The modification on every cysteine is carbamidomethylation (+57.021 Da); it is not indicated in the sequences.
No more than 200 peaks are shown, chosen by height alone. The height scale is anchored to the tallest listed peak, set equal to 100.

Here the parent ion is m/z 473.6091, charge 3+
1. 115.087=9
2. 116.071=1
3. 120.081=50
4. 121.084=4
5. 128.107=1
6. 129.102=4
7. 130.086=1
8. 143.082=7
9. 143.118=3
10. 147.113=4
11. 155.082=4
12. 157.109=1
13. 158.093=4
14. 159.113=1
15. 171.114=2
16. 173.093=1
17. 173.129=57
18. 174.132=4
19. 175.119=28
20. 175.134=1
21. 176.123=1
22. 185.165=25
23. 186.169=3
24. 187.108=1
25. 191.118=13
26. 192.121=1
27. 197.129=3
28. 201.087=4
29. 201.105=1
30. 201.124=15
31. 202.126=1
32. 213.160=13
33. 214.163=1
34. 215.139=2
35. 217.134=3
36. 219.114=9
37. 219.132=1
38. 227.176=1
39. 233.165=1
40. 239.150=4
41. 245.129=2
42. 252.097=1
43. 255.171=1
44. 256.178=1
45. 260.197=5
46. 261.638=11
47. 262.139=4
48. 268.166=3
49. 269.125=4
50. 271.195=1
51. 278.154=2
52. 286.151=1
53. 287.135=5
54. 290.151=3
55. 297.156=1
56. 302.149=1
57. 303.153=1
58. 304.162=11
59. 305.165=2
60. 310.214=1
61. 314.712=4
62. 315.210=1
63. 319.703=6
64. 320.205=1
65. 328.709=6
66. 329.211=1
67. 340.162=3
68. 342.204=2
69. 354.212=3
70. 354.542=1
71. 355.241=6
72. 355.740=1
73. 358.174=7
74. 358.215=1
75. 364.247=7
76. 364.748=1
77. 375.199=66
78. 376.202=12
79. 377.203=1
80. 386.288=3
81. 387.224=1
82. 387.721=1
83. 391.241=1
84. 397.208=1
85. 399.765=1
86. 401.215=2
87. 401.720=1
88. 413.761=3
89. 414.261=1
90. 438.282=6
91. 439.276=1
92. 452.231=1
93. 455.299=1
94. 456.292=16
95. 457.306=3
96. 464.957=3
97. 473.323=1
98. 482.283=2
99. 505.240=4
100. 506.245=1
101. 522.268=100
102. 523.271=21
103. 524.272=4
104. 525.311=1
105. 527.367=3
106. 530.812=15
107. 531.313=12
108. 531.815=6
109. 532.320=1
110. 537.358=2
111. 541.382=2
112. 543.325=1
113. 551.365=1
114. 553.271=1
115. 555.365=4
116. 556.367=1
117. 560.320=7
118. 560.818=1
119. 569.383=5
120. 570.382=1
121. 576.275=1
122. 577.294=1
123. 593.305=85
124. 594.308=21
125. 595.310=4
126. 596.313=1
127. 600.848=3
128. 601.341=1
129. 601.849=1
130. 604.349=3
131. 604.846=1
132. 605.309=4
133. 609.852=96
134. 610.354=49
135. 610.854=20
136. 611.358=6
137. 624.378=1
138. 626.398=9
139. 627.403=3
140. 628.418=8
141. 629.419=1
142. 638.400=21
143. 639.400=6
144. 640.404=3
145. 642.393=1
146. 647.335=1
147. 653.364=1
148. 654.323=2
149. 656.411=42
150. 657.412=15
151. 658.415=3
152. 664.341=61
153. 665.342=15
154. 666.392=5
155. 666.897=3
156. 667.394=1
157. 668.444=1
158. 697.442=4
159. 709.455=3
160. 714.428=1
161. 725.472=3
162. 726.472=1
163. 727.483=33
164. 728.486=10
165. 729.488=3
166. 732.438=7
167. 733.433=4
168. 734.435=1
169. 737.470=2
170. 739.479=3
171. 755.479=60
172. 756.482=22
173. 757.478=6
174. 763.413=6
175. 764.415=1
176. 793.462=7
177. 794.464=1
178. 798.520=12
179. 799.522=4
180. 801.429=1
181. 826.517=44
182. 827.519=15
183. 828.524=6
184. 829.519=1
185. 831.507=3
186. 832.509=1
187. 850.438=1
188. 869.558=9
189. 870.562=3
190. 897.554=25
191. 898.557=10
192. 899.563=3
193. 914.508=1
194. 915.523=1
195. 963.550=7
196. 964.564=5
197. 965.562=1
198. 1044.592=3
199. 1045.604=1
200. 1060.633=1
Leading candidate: SLVRLSVAAFAER 0.99
Mods: none | Precursor error: +0.9 ppm | Bond coverage: 12 of 12 | Measured neutral mass: 1417.805 Da
Ion assignments: 115.087 (internal AA-CO); 120.081 (Imm-F); 121.084 (Imm-F 13C); 143.082 (internal AA); 143.118 (internal VA-CO); 157.109 (y1-H2O); 158.093 (y1-NH3); 159.113 (internal SV-CO); 171.114 (internal VA); 173.093 (internal AE-CO); 173.129 (a2); 174.132 (a2 13C); 175.119 (y1); 175.134 (a2 13C2); 176.123 (y1 13C); 185.165 (internal LV-CO); 186.169 (internal LV-CO 13C); 187.108 (internal SV); 191.118 (internal AF-CO); 192.121 (internal AF-CO 13C); 201.087 (internal AE); 201.124 (b2); 202.126 (b2 13C); 213.160 (internal LV); 214.163 (internal LV 13C); 219.114 (internal AF); 256.178 (internal VR); 261.638 (y4^2); 262.139 (y4^2 13C); 286.151 (y2-H2O); 287.135 (y2-NH3); 290.151 (internal AAF); 297.156 (y5^2); 304.162 (y2); 305.165 (y2 13C); 319.703 (b6-H2O^2); 320.205 (b6-H2O^2 13C); 328.709 (b6^2); 329.211 (b6^2 13C); 358.174 (y3-NH3); 375.199 (y3); 376.202 (y3 13C); 377.203 (y3 13C2); 413.761 (b8^2); 414.261 (b8^2 13C); 438.282 (b4-H2O); 456.292 (b4); 505.240 (y4-NH3); 506.245 (y4-NH3 13C); 522.268 (y4); 523.271 (y4 13C); 524.272 (y4 13C2); 541.382 (a5); 551.365 (b5-H2O); 560.320 (y10^2); 560.818 (y10^2 13C); 569.383 (b5); 570.382 (b5 13C); 576.275 (y5-NH3); 593.305 (y5); 594.308 (y5 13C); 595.310 (y5 13C2); 596.313 (y5 13C3); 600.848 (y11-H2O^2); 601.341 (y11-NH3^2); 609.852 (y11^2); 610.354 (y11^2 13C); 610.854 (y11^2 13C2); 611.358 (y11^2 13C3); 628.418 (a6); 629.419 (a6 13C); 638.400 (b6-H2O); 639.400 (b6-H2O 13C); 640.404 (b6-H2O 13C2); 656.411 (b6); 657.412 (b6 13C); 658.415 (b6 13C2); 664.341 (y6); 665.342 (y6 13C); 666.392 (y12^2); 666.897 (y12^2 13C); 667.394 (y12^2 13C2); 727.483 (a7); 728.486 (a7 13C); 729.488 (a7 13C2); 737.470 (b7-H2O); 755.479 (b7); 756.482 (b7 13C); 763.413 (y7); 764.415 (y7 13C); 798.520 (a8); 799.522 (a8 13C); 826.517 (b8); 827.519 (b8 13C); 828.524 (b8 13C2); 850.438 (y8); 869.558 (a9); 870.562 (a9 13C); 897.554 (b9); 898.557 (b9 13C); 899.563 (b9 13C2)

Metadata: Biological source: Homo sapiens. Enzyme: trypsin. The fragmentation method was HCD.